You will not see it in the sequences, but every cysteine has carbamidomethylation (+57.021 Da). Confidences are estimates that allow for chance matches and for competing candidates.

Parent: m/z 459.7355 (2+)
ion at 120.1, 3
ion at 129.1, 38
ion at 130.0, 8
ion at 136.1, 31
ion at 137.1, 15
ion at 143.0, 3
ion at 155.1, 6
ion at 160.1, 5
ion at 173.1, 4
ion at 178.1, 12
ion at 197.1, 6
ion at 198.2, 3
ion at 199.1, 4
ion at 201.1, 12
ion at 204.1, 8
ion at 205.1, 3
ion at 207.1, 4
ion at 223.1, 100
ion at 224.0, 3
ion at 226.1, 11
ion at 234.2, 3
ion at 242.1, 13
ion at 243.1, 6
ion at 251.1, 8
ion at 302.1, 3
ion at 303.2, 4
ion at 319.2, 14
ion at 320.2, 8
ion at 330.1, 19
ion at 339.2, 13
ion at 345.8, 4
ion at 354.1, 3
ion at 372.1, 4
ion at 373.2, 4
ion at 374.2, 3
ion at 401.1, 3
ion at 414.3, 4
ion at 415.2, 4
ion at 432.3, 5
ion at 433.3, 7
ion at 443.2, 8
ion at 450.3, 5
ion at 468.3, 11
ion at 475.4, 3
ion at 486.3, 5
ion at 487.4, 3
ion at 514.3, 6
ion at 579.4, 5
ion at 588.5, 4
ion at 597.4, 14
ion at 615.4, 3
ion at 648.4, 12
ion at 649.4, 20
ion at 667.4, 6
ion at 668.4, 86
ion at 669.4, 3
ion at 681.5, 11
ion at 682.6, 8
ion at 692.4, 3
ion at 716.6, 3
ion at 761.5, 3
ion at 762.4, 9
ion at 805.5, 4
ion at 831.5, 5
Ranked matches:
1. SYAEELAK(+8.01) (99%)
Chemical formula: C34[13C]6H63N7[15N]2O15
Monoisotopic mass: 917.4586 Da
Cleavages seen: 7 of 7
From protein: Very-long-chain 3-oxoacyl-CoA reductase (HSD17B12, Q53GQ0)
Order taken from the database: none
Labelled peaks: 223.1 = a2, 668.4 = y6, 136.1 = imm(Y), 597.4 = y5, 339.2 = y3, 226.1 = y2, 468.3 = y4, 251.1 = b2, 155.1 = y1, 579.4 = y5-H2O, 450.3 = y4-H2O, 831.5 = y7, 669.4 = y6 isotope

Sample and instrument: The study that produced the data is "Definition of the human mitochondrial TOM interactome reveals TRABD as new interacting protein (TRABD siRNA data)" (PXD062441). The sample was prepared from Homo sapiens. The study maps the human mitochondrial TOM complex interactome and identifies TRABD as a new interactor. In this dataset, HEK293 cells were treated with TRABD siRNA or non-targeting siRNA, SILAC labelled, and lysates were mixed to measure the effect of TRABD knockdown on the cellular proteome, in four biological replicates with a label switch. Recorded for this sample: strain: HEK293 Flp-In T-REx; material: whole cell lysate; medium: SILAC DMEM high glucose with 10% dialyzed FBS; time: 72 h after siRNA transfection; silac mix: TRABD siRNA versus non-targeting siRNA. The proteins were cleaved with trypsin. The instrument in this experiment was Orbitrap Ascend; ions were fragmented by HCD. The fragment scans are low resolution (about ±0.5 m/z).